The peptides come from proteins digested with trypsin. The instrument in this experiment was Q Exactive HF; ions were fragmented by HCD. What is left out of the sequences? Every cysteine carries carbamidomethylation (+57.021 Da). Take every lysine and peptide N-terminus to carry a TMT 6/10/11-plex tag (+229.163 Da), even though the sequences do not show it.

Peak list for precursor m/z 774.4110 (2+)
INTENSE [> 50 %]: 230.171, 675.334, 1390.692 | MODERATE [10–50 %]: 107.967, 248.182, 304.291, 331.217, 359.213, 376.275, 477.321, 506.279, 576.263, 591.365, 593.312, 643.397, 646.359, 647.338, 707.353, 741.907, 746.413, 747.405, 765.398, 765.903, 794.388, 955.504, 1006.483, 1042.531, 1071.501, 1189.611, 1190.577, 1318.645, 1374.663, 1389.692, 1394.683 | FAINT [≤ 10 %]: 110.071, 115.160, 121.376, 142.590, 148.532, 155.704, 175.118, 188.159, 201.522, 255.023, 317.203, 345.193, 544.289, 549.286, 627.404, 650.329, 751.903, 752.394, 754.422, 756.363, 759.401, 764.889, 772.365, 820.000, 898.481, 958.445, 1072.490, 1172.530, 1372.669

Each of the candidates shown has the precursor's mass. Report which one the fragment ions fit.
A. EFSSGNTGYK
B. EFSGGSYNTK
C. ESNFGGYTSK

B, peptide EFSGGSYNTK.

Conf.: firm, 99%
Peak assignments:
whole tag: 230.171
b1: 359.213
y1: 376.275
prec-NH3++: 765.903
y9: 1189.611
y2: 477.321
y8: 1042.531
b2: 506.279
b3: 593.312
b6: 794.388
prec-H2O++: 765.398
y7: 955.504
y3: 591.365
a1: 331.217
b5: 707.353
b8: 1071.501
y6: 898.481
b9: 1172.530
b4: 650.329
y4: 754.422